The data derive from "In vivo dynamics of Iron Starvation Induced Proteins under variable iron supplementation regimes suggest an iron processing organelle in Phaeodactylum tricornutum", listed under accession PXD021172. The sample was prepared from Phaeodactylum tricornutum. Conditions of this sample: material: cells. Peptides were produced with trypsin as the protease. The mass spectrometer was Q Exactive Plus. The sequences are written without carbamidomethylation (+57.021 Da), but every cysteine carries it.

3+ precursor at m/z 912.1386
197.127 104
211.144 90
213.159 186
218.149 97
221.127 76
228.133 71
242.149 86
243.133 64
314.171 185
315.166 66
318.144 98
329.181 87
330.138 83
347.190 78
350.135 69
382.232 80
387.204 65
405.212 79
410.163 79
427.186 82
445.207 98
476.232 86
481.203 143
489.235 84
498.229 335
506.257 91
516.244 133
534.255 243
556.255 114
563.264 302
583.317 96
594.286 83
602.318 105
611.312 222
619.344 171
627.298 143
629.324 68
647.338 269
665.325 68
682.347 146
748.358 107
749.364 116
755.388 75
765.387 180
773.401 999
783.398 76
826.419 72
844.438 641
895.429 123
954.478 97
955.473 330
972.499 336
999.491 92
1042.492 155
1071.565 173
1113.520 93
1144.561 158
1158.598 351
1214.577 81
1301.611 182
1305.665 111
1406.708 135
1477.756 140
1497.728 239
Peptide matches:
- ALEYGLPASGNAIATFSVQAPISEEAK (99%)
Modifications: none; Calculated monoisotopic mass: 2733.3861 Da; Explained intensity: 64%; Cleavages seen: 16 of 26; Protein match: Heat shock protein Hsp70 (HSP70F, B7GE61); Position in protein: 499-525; Neutral mass: 2733.394 Da; Residues the ladder does not order: A1-E3, Y4-G5, P7-A12, P21-I22, A26-K27
What each peak is: y7 773.401, y8 844.438, y11 1158.598, y9 972.499, int. PASGNA 498.229, y9-NH3 955.473, y5 563.264, b6 647.338, b5 534.255, b3 314.171, y10 1071.565, a6 619.344, b12 1144.561, int. PISEEA 627.298, y14 1477.756, y13 1406.708, b5-H2O 516.244, y12 1305.665, y9-H2O 954.478, y2 218.149, a5 506.257, int. LP 211.144, y3-H2O 329.181, y4 476.232, int. ASGN 330.138, y3 347.190, y7-H2O 755.388, int. VQ 228.133, int. EYG 350.135, b6-H2O 629.324, int. SVQ 315.166, y7++ 387.204, int. LE 243.133